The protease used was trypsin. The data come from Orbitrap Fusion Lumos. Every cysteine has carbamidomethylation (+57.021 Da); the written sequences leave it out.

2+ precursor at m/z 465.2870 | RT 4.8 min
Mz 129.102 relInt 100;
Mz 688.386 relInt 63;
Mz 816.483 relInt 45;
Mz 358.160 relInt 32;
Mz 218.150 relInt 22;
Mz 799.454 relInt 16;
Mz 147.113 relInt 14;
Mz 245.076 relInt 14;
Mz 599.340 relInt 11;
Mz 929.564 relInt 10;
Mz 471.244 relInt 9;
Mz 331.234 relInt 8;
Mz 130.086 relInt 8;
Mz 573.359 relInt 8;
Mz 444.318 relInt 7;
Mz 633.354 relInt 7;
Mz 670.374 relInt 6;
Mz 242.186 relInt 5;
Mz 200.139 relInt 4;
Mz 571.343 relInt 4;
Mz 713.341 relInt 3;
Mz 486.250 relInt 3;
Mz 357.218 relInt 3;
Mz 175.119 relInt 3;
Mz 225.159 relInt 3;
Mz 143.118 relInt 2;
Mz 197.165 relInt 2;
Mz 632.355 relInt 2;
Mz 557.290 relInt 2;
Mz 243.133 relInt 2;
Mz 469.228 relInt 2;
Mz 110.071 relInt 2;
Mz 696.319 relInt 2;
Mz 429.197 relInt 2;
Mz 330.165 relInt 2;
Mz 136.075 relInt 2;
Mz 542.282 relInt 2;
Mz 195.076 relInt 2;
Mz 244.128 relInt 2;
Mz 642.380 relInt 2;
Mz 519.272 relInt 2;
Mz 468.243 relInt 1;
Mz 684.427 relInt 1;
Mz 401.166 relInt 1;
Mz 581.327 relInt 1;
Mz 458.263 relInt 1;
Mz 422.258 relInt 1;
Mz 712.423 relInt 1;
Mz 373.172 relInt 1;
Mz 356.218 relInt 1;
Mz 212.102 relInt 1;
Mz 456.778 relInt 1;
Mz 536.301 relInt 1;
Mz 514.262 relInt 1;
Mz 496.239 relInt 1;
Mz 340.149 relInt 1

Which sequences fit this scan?
LKDELIAK
Posterior probability: 0.99
Alternative assignments: none close

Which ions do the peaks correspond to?
147.113 (y1), 218.150 (y2), 331.234 (y3), 444.318 (y4), 573.359 (y5), 688.386 (y6), 816.483 (y7), 242.186 (b2), 599.340 (b5), 712.423 (b6), 129.102 (y1-H2O), 130.086 (y1-NH3), 200.139 (y2-H2O), 670.374 (y6-H2O), 799.454 (y7-NH3), 225.159 (b2-NH3), 468.243 (b4-H2O), 469.228 (b4-NH3), 581.327 (b5-H2O), 571.343 (a5), 684.427 (a6), 456.778 (p-NH3++), 929.564 (p), 243.133 (internal EL), 244.128 (internal KD), 245.076 (internal DE), 340.149 (internal DEL-H2O), 356.218 (internal ELI), 358.160 (internal DEL), 373.172 (internal KDE), 471.244 (internal DELI)